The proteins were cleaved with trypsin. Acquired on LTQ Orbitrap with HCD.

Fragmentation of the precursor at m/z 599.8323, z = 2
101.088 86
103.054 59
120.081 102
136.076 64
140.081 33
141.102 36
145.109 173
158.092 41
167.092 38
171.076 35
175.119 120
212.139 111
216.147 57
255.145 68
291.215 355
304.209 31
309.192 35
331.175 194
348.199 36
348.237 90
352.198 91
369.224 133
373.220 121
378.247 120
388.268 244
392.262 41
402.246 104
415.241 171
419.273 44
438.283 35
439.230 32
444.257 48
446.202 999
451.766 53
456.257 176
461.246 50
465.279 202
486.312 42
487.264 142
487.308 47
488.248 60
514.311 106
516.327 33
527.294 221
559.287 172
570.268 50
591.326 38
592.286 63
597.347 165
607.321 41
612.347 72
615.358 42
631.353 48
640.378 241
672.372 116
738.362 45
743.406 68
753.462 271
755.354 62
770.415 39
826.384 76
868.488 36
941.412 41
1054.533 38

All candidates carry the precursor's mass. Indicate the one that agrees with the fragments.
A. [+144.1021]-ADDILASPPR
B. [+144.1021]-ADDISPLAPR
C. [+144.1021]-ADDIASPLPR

A.

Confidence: near certain
Assignments:
175.119 → y1
369.224 → y3
456.257 → y4
527.294 → y5
640.378 → y6
753.462 → y7
868.488 → y8
216.147 → b1
331.175 → b2
446.202 → b3
559.287 → b4
672.372 → b5
743.406 → b6
158.092 → y1-NH3
255.145 → y2-NH3
352.198 → y3-NH3
439.230 → y4-NH3
145.109 → cleaved tag